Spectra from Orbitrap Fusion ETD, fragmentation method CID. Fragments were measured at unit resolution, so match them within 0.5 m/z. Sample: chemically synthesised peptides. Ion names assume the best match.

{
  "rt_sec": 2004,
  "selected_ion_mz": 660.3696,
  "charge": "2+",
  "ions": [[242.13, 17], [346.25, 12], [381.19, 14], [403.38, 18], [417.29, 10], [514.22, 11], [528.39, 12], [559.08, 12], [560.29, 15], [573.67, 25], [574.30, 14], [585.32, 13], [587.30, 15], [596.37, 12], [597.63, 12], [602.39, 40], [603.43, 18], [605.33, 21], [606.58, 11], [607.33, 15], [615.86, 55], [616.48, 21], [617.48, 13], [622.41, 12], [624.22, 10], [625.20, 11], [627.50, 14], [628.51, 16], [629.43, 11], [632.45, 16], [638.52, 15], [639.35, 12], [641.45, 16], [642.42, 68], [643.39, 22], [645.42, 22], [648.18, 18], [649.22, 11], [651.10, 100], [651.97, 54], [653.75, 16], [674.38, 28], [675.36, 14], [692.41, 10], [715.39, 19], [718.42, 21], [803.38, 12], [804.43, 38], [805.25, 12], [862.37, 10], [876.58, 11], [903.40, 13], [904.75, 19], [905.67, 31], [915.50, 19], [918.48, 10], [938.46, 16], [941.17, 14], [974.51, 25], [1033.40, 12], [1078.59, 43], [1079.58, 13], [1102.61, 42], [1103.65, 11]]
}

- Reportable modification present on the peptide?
  No, nothing to report.

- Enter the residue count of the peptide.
  The peptide has 12 residues.

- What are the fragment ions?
  346.25 y3
417.29 y4
602.39 y6
715.39 y7
915.50 y9
1078.59 y10
242.13 b2
605.33 b5
718.42 b6
903.40 b8
974.51 b9
1102.61 b10
615.86 b11^2+
585.32 y6-NH3
587.30 b5-H2O
651.10 precursor-H2O^2+
603.43 y6 iso1
1079.58 y10 iso1
1103.65 b10 iso1

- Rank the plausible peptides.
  {"IQYSLLGQAKQA": "near certain"}

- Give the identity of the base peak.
  The peak at m/z 651.10 is precursor-H2O^2+: the whole peptide after loss of water.

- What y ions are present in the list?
  y3, y4, y6, y7, y9 and y10.

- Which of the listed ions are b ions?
  b2, b5, b6, b8, b9, b10 and b11.